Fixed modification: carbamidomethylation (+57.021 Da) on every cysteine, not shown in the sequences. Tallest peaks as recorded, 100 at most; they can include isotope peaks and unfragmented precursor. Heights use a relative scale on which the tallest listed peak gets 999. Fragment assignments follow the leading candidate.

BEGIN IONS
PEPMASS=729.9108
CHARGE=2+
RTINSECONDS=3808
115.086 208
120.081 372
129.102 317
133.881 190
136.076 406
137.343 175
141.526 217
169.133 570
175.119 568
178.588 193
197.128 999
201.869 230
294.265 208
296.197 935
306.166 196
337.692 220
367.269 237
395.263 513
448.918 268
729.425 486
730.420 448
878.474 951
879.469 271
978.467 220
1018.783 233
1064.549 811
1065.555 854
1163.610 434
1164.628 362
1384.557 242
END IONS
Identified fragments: 120.081 -> imm(F), 169.133 -> a2, 175.119 -> y1, 197.128 -> b2, 296.197 -> b3, 367.269 -> a4, 395.263 -> b4, 878.474 -> y8, 1064.549 -> y9, 1065.555 -> y9 M+1, 1163.610 -> y10
Rank 1: VPVVWGGEFSLLR
Estimated confidence: 90%
Runners-up: n/a
Modifications: none
Calculated monoisotopic mass: 1457.8031 Da
Matched intensity: 59%
Cleavages seen: 5 of 12
Protein's organism: Craspedostauros australis
Observed mass: 1457.807 Da
Residues the ladder does not order: V1-P2, G6-L12

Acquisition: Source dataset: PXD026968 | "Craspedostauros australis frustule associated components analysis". Sampled organism(s): Craspedostauros australis. Urea/DTT frustule extract or anion-exchange purified FACs run on 6% SDS-PAGE, bands or gel pieces excised, in-gel trypsin digest; nanoLC C18 (30 or 90 min gradient) on Q Exactive HF, DDA. Digestion: trypsin. The mass spectrometer used for acquisition was Q Exactive HF.